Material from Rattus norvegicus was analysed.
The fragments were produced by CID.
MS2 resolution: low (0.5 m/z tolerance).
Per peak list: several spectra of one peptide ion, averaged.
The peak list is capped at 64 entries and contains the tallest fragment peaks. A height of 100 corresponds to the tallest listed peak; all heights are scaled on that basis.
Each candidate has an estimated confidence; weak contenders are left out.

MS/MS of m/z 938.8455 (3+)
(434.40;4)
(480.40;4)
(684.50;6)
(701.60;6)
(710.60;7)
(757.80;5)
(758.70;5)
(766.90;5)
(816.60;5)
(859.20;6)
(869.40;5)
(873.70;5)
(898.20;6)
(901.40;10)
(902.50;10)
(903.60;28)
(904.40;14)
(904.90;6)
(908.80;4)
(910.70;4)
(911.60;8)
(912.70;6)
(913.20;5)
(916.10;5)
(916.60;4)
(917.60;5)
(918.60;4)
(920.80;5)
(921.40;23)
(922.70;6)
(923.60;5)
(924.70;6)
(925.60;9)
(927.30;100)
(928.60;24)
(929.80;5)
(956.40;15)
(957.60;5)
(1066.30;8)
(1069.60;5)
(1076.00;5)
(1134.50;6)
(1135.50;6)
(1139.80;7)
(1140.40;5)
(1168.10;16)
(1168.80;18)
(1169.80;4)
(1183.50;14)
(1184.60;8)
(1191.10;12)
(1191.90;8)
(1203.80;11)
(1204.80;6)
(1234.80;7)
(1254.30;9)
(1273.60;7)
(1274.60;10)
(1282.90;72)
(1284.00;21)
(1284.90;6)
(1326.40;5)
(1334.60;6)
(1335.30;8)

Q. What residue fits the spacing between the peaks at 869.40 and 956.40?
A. Difference 87.00, in line with serine (S) (residue mass 87.03).

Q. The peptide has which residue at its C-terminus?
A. K, that is, lysine.

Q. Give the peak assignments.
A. 684.50 y6; 869.40 y8; 956.40 y9; 1069.60 y10; 1183.50 y11; 1168.10 y24^2+; 1203.80 y25^2+; 1254.30 y26^2+; 1282.90 y27^2+; 901.40 y28^3+; 766.90 b17^2+; 816.60 b18^2+; 1134.50 b24^2+; 1191.10 b25^2+; 1234.80 b26^2+; 1334.60 b28^2+; 921.40 b20-NH3^2+ or b20-H2O^2+; 1274.60 b14-NH3 or y27-NH3^2+; 957.60 y9 isotope; 1184.60 y11 isotope

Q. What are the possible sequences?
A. LHGTAGGAQNLSALGALVNLSNAHLSSIK
Chance of being right: 99%
Lower-ranked matches: none found

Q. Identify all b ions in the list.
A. b17, b18, b24, b25, b26 and b28.

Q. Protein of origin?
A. Proline-, glutamic acid- and leucine-rich protein 1 (Pelp1, Q56B11), residues 75 to 103.